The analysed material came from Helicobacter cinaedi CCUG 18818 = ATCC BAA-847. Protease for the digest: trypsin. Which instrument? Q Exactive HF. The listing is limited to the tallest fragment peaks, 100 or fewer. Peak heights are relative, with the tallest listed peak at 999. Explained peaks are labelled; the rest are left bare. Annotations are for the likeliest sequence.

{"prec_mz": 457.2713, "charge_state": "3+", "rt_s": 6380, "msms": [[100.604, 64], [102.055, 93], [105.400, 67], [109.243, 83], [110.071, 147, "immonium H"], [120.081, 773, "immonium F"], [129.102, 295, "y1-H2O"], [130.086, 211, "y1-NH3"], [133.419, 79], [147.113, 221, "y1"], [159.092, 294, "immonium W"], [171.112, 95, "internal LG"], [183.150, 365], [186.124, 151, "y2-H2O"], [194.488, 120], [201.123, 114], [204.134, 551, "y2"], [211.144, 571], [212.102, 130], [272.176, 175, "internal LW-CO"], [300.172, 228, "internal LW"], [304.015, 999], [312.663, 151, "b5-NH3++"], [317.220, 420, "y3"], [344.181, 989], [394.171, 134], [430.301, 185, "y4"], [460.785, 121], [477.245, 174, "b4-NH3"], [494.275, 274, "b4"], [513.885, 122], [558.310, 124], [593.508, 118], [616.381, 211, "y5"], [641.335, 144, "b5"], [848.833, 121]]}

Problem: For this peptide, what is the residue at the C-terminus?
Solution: The residue is lysine (K).

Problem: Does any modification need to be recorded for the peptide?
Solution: No, none to report.

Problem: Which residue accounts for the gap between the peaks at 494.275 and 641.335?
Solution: The gap is 147.060, which matches phenylalanine (F), residue mass 147.068.

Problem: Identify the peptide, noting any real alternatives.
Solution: KLDHFLWILGK
Probability correct: 0.99

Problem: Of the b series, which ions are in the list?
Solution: b4 and b5.

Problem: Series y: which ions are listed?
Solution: y1, y2, y3, y4 and y5.

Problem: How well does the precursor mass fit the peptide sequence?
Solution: theoretical_mz=457.2712; error=+0.2 ppm.